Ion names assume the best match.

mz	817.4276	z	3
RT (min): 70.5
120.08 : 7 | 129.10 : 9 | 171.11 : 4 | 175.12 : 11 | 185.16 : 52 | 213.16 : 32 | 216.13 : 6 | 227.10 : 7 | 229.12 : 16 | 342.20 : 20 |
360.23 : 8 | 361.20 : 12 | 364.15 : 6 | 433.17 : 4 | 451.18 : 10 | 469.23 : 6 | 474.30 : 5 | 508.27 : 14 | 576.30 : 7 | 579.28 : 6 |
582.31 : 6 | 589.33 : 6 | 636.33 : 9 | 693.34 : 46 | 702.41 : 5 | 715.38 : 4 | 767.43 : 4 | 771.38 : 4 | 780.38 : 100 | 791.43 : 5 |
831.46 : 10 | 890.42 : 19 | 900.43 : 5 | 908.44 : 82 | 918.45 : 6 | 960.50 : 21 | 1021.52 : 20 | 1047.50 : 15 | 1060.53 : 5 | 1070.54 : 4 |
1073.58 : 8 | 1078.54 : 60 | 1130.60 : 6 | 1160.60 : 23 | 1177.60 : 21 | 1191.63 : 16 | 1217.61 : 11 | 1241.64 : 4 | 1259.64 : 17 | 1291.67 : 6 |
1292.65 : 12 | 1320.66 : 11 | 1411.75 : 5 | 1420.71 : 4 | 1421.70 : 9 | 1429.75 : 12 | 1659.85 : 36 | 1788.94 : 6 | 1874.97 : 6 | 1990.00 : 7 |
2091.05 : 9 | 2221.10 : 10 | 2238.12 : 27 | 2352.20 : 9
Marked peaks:
mz,ion
175.12,y(1)
361.20,y(2)
508.27,y(3)
636.33,y(4)
693.34,y(5)
780.38,y(6)
908.44,y(7)
1021.52,y(8)
1078.54,y(9)
1191.63,y(10)
1320.66,y(11)
1659.85,y(14)
1874.97,y(16)
1990.00,y(17)
2091.05,y(18)
2238.12,y(19)
213.16,b(2)
360.23,b(3)
576.30,b(5)
791.43,b(7)
1130.60,b(10)
1259.64,b(11)
1429.75,b(13)
715.38,b(13) 2+
890.42,y(7)-H2O
1060.53,y(9)-H2O
2221.10,y(19)-NH3
1241.64,b(11)-H2O
1411.75,b(13)-H2O
185.16,a(2)
171.11,LG internal
216.13,SK internal
227.10,PE internal
364.15,FTD internal
451.18,FTDS internal
469.23,PEIE internal
582.31,PEIEL internal
120.08,immonium F
Proposed peptide: VIFTDSKPEIELGLQSGQFWR (confidence 99%)
Modified residues: none
Error: -1.3 ppm
From protein: Iron-regulated surface determinant protein B (isdB, Q99UX5)
Protein positions: 176-196
Taxon: Staphylococcus aureus
Observed mass: 2449.261 Da
Order not shown by the fragments: V1-I2, S6-K7, P8-I10

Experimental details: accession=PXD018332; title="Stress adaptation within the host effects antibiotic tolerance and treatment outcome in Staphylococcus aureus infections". Sample: Staphylococcus aureus. The protein sample was treated with trypsin for digestion. Mass spectrometer used: Q Exactive.